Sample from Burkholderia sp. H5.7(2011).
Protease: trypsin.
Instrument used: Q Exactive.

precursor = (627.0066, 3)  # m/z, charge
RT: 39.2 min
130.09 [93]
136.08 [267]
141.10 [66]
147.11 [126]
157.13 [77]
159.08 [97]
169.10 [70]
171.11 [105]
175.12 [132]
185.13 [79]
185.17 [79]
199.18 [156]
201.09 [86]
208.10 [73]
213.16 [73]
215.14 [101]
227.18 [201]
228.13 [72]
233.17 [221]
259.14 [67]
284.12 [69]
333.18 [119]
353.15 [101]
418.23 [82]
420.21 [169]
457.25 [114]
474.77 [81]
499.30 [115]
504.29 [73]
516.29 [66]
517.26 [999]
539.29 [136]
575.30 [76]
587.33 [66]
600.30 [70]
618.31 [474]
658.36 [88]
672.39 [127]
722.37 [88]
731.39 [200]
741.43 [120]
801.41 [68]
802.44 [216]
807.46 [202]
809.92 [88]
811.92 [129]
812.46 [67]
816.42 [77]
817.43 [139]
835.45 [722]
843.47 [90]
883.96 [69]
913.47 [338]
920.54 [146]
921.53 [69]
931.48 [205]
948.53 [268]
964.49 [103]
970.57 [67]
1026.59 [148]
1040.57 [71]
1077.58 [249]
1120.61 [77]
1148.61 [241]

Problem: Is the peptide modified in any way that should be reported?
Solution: Yes, the peptide bears carbamidomethylation on E15.

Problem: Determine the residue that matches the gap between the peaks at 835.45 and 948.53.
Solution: It works out to 113.08, which fits leucine or isoleucine (L/I) (residue mass 113.08).

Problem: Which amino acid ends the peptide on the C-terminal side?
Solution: K = lysine.

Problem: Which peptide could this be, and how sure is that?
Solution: IFSRPAYIEALTPSE[+57.0215]K
Confidence: fairly high, 90%

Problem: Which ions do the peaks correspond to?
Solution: 130.09: y1-NH3 | 136.08: imm. Y | 141.10: internal-PA-CO | 147.11: y1 | 157.13: internal-AL-CO | 169.10: internal-PA | 185.13: internal-AL | 201.09: internal-EA | 215.14: internal-LT | 233.17: a2 | 259.14: y4++ | 333.18: y2 | 418.23: b7++ | 420.21: y3 | 474.77: b8++ | 504.29: b4 | 517.26: y4 | 539.29: b9++ | 600.30: y5-H2O | 618.31: y5 | 672.39: b6 | 731.39: y6 | 801.41: y14-NH3++ | 802.44: y7 | 807.46: a7 | 809.92: y14++ | 835.45: b7 | 913.47: y8-H2O | 920.54: a8 | 931.48: y8 | 948.53: b8 | 1077.58: b9 | 1120.61: a10 | 1148.61: b10

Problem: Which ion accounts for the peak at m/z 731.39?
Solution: Identity of m/z 731.39: y6 - the last 6 residues (LTPSEK), charge 1+.

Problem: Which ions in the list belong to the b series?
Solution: b4, b6, b7, b8, b9 and b10.